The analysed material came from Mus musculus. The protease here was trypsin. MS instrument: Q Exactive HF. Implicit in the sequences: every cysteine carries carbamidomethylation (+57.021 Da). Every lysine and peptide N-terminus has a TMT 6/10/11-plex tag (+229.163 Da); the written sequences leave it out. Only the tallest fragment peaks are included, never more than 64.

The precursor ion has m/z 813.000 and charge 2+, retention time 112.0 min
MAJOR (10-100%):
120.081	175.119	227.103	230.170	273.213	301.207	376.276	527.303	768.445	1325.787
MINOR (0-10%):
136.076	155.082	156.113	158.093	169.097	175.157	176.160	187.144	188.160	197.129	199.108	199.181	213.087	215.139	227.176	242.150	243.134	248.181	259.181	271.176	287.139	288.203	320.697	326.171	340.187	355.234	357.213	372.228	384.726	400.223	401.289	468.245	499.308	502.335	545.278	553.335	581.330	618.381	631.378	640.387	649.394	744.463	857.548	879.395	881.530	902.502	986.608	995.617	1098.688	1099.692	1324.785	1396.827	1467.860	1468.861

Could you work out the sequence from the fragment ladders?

Precursor m/z 813.000 at 2+ works out to 1623.985 Da neutral mass.

y series read C-terminus first; origin at water plus a proton (19.018):
y1 175.119: +156.101 = R
y2 288.203: +113.084 = L/I
y3 401.289: +113.086 = L/I
y4 502.335: +101.046 = T
y5 631.378: +129.043 = E
y6 744.463: +113.085 = L/I
y7 857.548: +113.085 = L/I
y9 1098.688: +241.140 = a gap that fits L/I + Q (order open)
y11 1324.785: +226.097 = a gap that fits E + P (order open)
Mass difference, last y ion to MH+: 300.21 = A with the terminal +229.16

From a start of one proton (1.007), the b ions read from the N-terminal end:
b1 301.207: +300.200 = A with the terminal +229.16
b3 527.303: +226.096 = a gap that fits E + P (order open)
b4 640.387: +113.084 = L/I
b5 768.445: +128.058 = Q
b6 881.530: +113.085 = L/I

Partial sequence: A[226.096 Da]LQLLETLLR. Any L could be I.

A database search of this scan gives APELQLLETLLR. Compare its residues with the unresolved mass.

The gap of 226.096 is PE, calculated 226.095.
The peptide's calculated mass is 1623.976 Da.

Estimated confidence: probable
Fragment ions:
158.093 → y1-17
175.119 → y1
230.170 → intact tag
271.176 → y2-17
273.213 → a1
288.203 → y2
301.207 → b1
340.187 → internal-PEL
355.234 → internal-LQL
401.289 → y3
468.245 → internal-PELQ
499.308 → a3
502.335 → y4
527.303 → b3
581.330 → internal-PELQL
631.378 → y5
640.387 → b4
744.463 → y6
768.445 → b5
857.548 → y7
881.530 → b6
1098.688 → y9
1324.785 → y11